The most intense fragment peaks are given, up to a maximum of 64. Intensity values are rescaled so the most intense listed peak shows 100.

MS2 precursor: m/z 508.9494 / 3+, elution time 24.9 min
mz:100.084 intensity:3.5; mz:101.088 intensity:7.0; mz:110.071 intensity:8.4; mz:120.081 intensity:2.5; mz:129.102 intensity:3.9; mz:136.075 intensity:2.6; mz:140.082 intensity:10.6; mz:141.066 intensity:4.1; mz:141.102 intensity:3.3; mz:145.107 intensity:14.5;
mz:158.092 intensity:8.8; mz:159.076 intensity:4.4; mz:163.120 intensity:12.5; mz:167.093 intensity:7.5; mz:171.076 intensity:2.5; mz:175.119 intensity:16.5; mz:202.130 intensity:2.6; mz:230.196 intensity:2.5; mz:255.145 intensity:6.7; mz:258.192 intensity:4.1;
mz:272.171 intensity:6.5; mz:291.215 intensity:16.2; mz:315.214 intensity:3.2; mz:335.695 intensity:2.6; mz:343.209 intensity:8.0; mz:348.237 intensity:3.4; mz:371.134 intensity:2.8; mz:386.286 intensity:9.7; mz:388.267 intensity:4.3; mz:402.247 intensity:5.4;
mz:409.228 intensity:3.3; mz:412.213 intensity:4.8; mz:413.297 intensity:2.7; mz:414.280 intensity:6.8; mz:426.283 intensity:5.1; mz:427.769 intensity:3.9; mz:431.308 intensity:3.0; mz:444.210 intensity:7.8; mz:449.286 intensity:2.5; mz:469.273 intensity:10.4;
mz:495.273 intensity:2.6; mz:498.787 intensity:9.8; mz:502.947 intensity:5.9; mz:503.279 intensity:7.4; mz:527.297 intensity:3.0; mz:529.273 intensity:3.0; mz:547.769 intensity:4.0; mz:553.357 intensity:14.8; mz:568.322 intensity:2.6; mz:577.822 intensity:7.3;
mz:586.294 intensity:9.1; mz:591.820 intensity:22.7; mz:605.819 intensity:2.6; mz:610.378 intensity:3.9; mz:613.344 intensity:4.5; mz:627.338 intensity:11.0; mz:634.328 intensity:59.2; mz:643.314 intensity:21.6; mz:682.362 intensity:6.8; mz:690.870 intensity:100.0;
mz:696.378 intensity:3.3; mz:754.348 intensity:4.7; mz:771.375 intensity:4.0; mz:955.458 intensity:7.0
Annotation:
mz,ion
175.12,y1 +R
272.17,y2 +P
343.21,y3 +A
529.27,y4 +E[Carbamidomethyl]
586.29,y5 +G
643.31,y6 +G
771.38,y7 +Q
955.46,y9 +PS
605.82,y11++ +VR
634.33,y12++ +G
258.19,b1 +[iTRAQ4plex]-L
315.21,b2 +G
414.28,b3 +V
498.79,b9++
591.82,b10++ +E[Carbamidomethyl]
627.34,b11++ +A
158.09,y1-NH3
255.15,y2-NH3
754.35,y7-NH3
547.77,y10-NH3++
553.36,b4-NH3
230.20,a1
386.29,a3
502.95,p-H2O+++
503.28,p-NH3+++
What it could be: {"[iTRAQ4plex]-LGVRPSQGGE[Carbamidomethyl]APR": 0.75, "something else": 0.25}
Measured neutral mass: 1523.826 Da

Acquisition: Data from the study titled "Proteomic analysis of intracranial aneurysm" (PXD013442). Organism: Homo sapiens. Conditions of this sample: material: brain vessel tissue; groups in itraq mix: control and three intracranial aneurysm subgroups (pooled). Digest: trypsin. Spectra were acquired by HCD fragmentation; the instrument was LTQ Orbitrap.